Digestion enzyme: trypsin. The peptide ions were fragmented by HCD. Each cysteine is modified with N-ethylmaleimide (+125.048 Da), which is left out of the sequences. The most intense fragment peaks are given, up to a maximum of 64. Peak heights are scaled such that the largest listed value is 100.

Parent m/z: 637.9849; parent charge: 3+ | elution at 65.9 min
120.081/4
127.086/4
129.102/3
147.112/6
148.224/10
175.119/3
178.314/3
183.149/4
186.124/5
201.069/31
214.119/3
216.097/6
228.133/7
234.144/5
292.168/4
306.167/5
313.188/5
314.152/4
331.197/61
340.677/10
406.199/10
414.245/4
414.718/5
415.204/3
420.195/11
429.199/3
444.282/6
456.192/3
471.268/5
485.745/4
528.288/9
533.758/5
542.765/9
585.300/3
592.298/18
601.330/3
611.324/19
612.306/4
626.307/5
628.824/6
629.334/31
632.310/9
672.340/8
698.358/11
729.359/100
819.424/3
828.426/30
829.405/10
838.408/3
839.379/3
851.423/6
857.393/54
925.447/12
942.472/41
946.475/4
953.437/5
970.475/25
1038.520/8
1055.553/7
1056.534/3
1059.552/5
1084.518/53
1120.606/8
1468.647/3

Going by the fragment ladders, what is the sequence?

Precursor record: m/z 637.9849 | charge 3+ | neutral mass 1910.933 Da.

With water plus a proton (19.018) as the starting point, the y ladder from the C-terminus reads:
y1 147.112: +128.094 = K
y2 234.144: +87.032 = S
y3 331.197: +97.053 = P
y4 444.282: +113.085 = L/I
y5 672.340: +228.058 = C(+125.05)
y6 729.359: +57.019 = G
y7 828.426: +99.067 = V
y8 942.472: +114.046 = N
y9 1055.553: +113.081 = L/I
Going from the last y ion to the whole peptide (MH+): 856.39 = a stretch of undetermined residues

b series, read from the N-terminus, beginning at a proton (1.007):
b 414.245: +413.238 = a stretch of undetermined residues
b 471.268: +57.023 = G
b 528.288: +57.020 = G
b 629.334: +101.046 = T
b 857.393: +228.059 = C(+125.05)
b 970.475: +113.082 = L/I
b 1084.518: +114.043 = N
b 1468.647: +384.129 = a stretch of undetermined residues

Combined: <gap 413.238>GGTCLNVGCLPSK. These steps give only the mass of each gap. Leu and Ile weigh the same, so both are written L.

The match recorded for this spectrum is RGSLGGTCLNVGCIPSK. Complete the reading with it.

Gap 413.238 -> RGSL (413.239)
The whole peptide comes to 1910.934 Da, against 1910.933 measured.

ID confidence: 0.99
Fragment assignments: {"y6": 729.359, "y3": 331.197, "b8": 857.393, "b10": 1084.518, "y8": 942.472, "b7": 629.334, "y7": 828.426, "b9": 970.475, "b7-H2O": 611.324, "b11(2+)": 592.298, "y8-NH3": 925.447, "b8-H2O(2+)": 420.195, "y7-NH3(2+)": 406.199, "prec-NH3(3+)": 632.310, "b6": 528.288, "b10(2+)": 542.765, "y5": 672.340, "y9-NH3": 1038.520, "y9": 1055.553, "int. LN": 228.133, "int. GGT": 216.097, "y4": 444.282, "y1": 147.112, "b7-H2O(2+)": 306.167, "b9-NH3": 953.437, "int. NV-CO": 186.124, "b10-H2O(2+)": 533.758, "b5": 471.268, "y2": 234.144, "y7(2+)": 414.718, "y3-H2O": 313.188, "b9(2+)": 485.745, "b4": 414.245, "b7-NH3": 612.306, "int. CLN": 456.192, "b8(2+)": 429.199, "int. NV": 214.119, "y1-H2O": 129.102, "b13": 1468.647, "b8-H2O": 839.379}